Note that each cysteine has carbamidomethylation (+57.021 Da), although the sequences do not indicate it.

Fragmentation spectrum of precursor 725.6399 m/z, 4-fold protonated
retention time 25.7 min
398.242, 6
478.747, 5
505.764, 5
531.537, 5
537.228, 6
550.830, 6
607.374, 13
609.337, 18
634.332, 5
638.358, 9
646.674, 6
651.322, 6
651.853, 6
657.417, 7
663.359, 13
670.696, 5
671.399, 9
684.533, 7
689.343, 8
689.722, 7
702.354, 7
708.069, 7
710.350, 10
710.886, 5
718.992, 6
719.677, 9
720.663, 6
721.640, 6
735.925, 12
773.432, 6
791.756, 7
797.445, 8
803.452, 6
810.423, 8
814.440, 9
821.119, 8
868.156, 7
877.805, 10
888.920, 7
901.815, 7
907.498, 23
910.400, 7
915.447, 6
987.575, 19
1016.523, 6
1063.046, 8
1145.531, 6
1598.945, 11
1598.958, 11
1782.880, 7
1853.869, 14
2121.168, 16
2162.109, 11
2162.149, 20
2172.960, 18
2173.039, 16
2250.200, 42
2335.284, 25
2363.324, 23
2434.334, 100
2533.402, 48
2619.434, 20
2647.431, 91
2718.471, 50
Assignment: ALEVIRPAHILQEKEEQHQLAVNAY - 0.99
Modified residues: none; Molecular formula: C129H207N37O39; Calculated mass: 2898.5352 Da; Explained intensity: 55%; Bonds covered: 12 of 24; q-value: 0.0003; Species: Mus musculus; Measured neutral mass: 2898.530 Da; Termini: one end was not made by the enzyme; Stretches of unproven order: A1-H9, E15-Q19
Assignments:
2434.334  b21
2647.431  b23
2718.471  b24
2533.402  b22
2250.200  b19
2335.284  a20
2363.324  b20
2619.434  a23
987.575  b9
607.374  b11(2+)
735.925  b13(2+)
1598.945  b14
671.399  b12(2+)
1782.880  y15-NH3
550.830  b10(2+)
1016.523  y17-H2O(2+)
398.242  internal LAVN
651.322  y11(2+)

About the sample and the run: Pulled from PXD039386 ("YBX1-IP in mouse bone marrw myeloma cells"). The sample analysed here came from Mus musculus. Sample details: material: bone marrow myeloma cells; treatment: immunoprecipitation with anti-YBX1 antibody; extract: YBX1 immunoprecipitate, in-gel trypsin digest. Enzyme: trypsin. The peptide ions were fragmented by CID; the mass spectrometer was Q Exactive HF.